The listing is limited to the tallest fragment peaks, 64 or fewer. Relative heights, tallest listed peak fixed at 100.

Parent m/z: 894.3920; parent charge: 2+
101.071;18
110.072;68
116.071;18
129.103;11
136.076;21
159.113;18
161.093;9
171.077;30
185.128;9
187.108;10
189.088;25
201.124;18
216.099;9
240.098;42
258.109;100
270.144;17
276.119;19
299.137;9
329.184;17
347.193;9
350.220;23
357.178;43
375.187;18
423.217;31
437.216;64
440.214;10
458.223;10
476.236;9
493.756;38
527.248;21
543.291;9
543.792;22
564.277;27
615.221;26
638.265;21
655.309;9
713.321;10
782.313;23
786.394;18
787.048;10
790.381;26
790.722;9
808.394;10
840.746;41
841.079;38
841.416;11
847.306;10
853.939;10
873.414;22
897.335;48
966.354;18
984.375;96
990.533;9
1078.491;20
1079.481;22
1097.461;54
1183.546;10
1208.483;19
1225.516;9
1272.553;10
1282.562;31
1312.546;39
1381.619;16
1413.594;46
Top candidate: STSVTSQISN[Deamidated]GSHMSYT [0.99]
Modifications: deamidation on N10 | Error: +0.8 ppm | Explained intensity: 55% | Backbone bonds with an ion: 10 of 16 | Source protein: Serine/threonine-protein kinase TAO1 (TAOK1, Q7L7X3) | Protein positions: 985-1001 | Taxon: Homo sapiens
Fragment matches:
imm. Q 101.071
imm. H 110.072
imm. Y 136.076
int. SV-CO 159.113
a2+ 161.093
b2-H2O+ 171.077
int. SV 187.108
b2+ 189.088
int. VT 201.124
int. SQ 216.099
b3-H2O+ 258.109
b3+ 276.119
int. SQI 329.184
a4+ 347.193
b4-H2O+ 357.178
b4+ 375.187
b5-H2O+ 458.223
b5+ 476.236
y5+ 638.265
y7+ 782.313
b8-H2O+ 786.394
y8+ 897.335
y9-H2O+ 966.354
y9+ 984.375
y10+ 1097.461
y11-NH3+ 1208.483
y11+ 1225.516
y12+ 1312.546
y13+ 1413.594

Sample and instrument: Sampled organism(s): Homo sapiens. Experimental condition: material: cultured cells; method: SILAC triplex (light, medium, heavy), Q Exactive HCD DDA; mixed cell types: embryonic stem cells, embryonic stem cell-derived MSC, bone marrow-derived MSC; extract: nuclear protein fraction; fraction: 3. Peptide fragmentation: HCD.